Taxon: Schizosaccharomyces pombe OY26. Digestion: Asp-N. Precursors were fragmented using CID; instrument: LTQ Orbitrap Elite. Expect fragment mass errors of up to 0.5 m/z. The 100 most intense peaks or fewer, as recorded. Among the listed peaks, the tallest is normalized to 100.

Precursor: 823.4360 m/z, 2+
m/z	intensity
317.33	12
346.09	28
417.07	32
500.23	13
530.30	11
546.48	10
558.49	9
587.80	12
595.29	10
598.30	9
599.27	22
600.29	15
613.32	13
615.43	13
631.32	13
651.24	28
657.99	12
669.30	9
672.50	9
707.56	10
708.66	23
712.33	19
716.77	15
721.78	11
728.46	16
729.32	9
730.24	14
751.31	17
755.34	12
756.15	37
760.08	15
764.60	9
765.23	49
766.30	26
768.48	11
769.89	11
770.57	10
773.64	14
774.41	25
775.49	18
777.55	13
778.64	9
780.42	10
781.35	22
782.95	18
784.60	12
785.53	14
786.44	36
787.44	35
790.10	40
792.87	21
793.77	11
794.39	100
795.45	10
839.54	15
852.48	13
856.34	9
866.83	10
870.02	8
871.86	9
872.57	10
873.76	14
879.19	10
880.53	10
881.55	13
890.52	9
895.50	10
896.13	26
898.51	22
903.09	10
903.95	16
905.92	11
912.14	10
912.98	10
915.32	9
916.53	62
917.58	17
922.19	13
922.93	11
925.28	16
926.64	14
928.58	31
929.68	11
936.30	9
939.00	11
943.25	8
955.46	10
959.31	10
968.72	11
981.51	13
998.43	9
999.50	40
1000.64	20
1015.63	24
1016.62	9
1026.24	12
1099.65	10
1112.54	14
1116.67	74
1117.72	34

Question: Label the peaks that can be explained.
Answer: 317.33 -> y3, 546.48 -> y5, 916.53 -> y8, 1015.63 -> y9, 1116.67 -> y10, 346.09 -> b3, 417.07 -> b4, 530.30 -> b5, 631.32 -> b6, 730.24 -> b7, 786.44 -> y7-17, 898.51 -> y8-18, 1099.65 -> y10-17, 613.32 -> b6-18, 712.33 -> b7-18, 917.58 -> y8 13C, 1016.62 -> y9 13C, 1117.72 -> y10 13C

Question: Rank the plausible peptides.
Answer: DDDAITVLQETKKAV - confident

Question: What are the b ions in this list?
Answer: b3, b4, b5, b6 and b7.

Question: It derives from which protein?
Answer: Sulfite reductase [NADPH] subunit beta (sir1, Q1K9C2), residues 625 to 639.